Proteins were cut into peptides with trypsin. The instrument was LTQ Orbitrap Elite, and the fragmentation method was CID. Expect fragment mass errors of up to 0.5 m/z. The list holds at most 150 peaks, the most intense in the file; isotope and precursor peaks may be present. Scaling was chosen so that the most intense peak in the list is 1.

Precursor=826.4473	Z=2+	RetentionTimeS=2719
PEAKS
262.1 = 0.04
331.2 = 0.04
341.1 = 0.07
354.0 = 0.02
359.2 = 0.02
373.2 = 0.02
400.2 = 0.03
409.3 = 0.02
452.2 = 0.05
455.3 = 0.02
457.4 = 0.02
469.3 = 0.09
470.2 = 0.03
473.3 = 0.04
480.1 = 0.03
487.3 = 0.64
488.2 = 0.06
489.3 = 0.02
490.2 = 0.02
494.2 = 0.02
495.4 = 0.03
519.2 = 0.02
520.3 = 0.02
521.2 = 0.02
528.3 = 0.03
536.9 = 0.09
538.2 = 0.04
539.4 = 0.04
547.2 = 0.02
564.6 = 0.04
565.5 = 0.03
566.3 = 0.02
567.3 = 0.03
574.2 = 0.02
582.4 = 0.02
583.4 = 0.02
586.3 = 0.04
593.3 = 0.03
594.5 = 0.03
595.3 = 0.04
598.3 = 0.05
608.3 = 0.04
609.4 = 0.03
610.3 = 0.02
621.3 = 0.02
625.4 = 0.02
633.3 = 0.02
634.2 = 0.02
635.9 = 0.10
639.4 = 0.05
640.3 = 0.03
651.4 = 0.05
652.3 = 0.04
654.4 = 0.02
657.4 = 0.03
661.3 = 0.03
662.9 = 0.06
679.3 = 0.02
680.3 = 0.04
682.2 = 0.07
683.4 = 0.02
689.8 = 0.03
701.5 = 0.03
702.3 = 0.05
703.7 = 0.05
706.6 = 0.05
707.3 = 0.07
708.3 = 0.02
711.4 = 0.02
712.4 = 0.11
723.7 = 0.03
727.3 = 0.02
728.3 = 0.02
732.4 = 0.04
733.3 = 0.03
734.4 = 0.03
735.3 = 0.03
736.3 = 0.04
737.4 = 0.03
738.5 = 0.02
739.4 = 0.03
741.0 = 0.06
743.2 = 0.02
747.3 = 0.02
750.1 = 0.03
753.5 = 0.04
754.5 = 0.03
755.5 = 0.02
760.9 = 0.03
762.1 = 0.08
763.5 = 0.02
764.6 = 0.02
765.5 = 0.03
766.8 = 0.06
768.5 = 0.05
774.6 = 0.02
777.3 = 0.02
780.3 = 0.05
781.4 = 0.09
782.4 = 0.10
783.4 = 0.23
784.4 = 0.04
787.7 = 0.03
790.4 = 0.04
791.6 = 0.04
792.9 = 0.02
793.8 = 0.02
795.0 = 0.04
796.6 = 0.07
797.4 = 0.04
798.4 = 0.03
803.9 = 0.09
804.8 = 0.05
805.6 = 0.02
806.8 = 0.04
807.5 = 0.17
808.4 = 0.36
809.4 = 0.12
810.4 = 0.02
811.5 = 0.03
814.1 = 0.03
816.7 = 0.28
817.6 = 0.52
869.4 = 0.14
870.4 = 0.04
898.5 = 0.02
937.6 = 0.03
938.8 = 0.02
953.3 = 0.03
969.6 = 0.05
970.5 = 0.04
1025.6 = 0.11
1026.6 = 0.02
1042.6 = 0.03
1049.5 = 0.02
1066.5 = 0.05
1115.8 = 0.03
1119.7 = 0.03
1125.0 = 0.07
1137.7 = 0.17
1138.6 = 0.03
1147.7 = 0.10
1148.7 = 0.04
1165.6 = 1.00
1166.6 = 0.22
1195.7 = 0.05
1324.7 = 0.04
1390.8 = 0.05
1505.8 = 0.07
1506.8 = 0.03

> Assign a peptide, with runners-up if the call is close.
EVVEAVRPWVPQDK
Est. probability: 0.99

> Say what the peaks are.
ion	m/z
b10	1165.6
y4	487.3
precursor-H2O++	817.6
b7	783.4
b10 13C	1166.6
a10	1137.7
y7	869.4
y12++	712.4
y8	1025.6
b10-H2O	1147.7
y4-H2O	469.3
y13++	762.1
y4 13C	488.2
b9	1066.5
b12	1390.8
y10	1195.7
y11	1324.7
y2	262.1
b10-H2O 13C	1148.7
b7 13C	784.4
y5	586.3
y7 13C	870.4
b5	528.3
b7-H2O	765.5
y8 13C	1026.6
b9-NH3	1049.5
y3-NH3	373.2